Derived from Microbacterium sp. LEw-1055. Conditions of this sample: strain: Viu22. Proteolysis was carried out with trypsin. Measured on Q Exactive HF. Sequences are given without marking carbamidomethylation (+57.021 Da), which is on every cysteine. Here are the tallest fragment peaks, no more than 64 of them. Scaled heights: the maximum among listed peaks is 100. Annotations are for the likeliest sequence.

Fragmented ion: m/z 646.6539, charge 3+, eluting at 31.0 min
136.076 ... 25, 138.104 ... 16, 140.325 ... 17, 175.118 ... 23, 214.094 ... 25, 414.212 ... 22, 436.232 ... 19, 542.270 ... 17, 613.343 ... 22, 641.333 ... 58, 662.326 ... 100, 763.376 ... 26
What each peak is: 175.118 -> y_1 +R, 436.232 -> y_3 +NF, 662.326 -> y_5 +PE, 763.376 -> y_6 +T, 414.212 -> b_3 +RQE, 542.270 -> b_4 +Q, 641.333 -> b_5 +V, 613.343 -> a_5, 136.076 -> immonium Y
Putative peptide: RQEQVKENYTPENFR (confidence 99%)
Formula: C83H128N26O28; Monoisotopic mass: 1936.9391 Da; Precursor mass error: +0.4 ppm; Matched intensity: 84%; Backbone bonds with an ion: 7 of 14; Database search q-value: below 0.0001; Observed mass: 1936.940 Da